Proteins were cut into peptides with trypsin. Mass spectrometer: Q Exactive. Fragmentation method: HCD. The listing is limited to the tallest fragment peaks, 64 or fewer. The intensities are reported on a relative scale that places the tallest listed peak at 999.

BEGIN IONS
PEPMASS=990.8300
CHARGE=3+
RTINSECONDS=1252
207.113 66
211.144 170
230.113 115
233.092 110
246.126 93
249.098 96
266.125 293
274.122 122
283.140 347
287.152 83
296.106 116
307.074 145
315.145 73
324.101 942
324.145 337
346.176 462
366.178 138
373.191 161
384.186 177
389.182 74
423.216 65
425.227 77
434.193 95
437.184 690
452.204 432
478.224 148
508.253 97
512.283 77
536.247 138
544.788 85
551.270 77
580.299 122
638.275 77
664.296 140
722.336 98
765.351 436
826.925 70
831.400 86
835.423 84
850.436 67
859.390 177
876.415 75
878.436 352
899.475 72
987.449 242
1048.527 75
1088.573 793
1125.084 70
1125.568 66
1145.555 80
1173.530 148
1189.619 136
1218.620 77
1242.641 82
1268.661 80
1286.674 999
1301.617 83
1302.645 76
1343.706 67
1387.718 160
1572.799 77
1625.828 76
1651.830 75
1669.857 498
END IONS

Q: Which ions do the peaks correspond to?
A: 478.22 y4, 664.30 y5, 765.35 y6, 878.44 y7, 1088.57 y9, 544.79 y9^2+, 1189.62 y10, 1286.67 y11, 1387.72 y12, 1572.80 y14, 1669.86 y15, 835.42 y15^2+, 899.48 y16^2+, 1125.08 y19^2+, 324.10 b2, 437.18 b3, 536.25 b4, 722.34 b5, 859.39 b6, 987.45 b7, 1173.53 b8, 1301.62 b9, 324.15 y5-NH3^2+, 1268.66 y11-H2O, 1651.83 y15-H2O, 826.93 y15-NH3^2+, 296.11 a2, 831.40 a6, 211.14 int. PL, 230.11 int. QT, 246.13 int. C[Carbamidomethyl]L-CO, 266.13 int. HQ, 274.12 int. C[Carbamidomethyl]L, 283.14 int. PGQ, 287.15 int. QW-CO, 315.15 int. QW, 373.19 int. C[Carbamidomethyl]LV, 384.19 int. PGQT, 389.18 int. TWT, 423.22 int. VWH, 452.20 int. WHQ, 551.27 int. VWHQ, 580.30 int. HQWK

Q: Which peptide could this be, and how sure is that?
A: YC[Carbamidomethyl]LVWHQWKPGQTPTPLITWTSDR, probability 0.99

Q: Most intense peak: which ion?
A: That peak, m/z 1286.674, is y11: the last 11 residues (PTPLITWTSDR), charge 1+.

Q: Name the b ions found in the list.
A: b2, b3, b4, b5, b6, b7, b8 and b9.